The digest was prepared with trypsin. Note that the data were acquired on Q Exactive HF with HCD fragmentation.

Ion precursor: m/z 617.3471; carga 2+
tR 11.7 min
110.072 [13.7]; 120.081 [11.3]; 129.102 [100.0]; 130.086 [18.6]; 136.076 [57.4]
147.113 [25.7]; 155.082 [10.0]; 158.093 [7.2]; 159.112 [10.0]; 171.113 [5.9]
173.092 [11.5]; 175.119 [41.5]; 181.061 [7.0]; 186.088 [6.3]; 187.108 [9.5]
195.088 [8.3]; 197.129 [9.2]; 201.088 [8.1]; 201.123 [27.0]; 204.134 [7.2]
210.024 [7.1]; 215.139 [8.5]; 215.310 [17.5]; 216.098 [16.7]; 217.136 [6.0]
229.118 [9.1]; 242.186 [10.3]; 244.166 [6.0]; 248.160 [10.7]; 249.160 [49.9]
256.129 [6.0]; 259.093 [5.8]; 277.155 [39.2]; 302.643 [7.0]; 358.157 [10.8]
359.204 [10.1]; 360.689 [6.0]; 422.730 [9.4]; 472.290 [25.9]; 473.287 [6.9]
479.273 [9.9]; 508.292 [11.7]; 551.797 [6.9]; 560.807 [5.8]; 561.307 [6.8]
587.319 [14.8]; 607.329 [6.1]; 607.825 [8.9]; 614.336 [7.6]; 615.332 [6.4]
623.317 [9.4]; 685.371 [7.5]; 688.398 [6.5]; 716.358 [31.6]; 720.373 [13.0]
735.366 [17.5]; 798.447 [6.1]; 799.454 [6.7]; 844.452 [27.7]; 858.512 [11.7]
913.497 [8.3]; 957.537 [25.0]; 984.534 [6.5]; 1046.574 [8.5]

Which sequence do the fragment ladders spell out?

The precursor ion at m/z 617.3471 carries charge 2+, so its neutral mass is 1232.680 Da.

Stepping through the y ions from the C-terminus, beginning from water plus a proton (19.018):
y1 175.119: +156.101 = R
y3 359.204: +184.085 = a mass that would fit P + S
y4 472.290: +113.086 = L/I
y5 587.319: +115.029 = D
y6 716.358: +129.039 = E
y7 844.452: +128.094 = K
y8 957.537: +113.085 = L/I
Intact peptide (MH+) less the final y ion: 276.15 = a mass that would fit L/I + Y

These singly charged ions give only part of the sequence: <gap 276.15>LKEDL<gap 184.085>R. Mass does not tell L from I, so L stands for either.

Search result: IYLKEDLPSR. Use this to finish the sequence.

IY weighs 276.147, for the gap of 276.15.
PS weighs 184.085, for the gap of 184.085.
Its calculated mass is 1232.676 Da, and the precursor gives 1232.680.

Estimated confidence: 98%
Peak assignments:
136.076: Imm-Y
249.160: a2
175.119: y1
277.155: b2
716.358: y6
844.452: y7
472.290: y4
957.537: y8
587.319: y5
359.204: y3
479.273: y8++
422.730: y7++
158.093: y1-NH3
551.797: y9-H2O++
561.307: y9++ isotope
560.807: y9++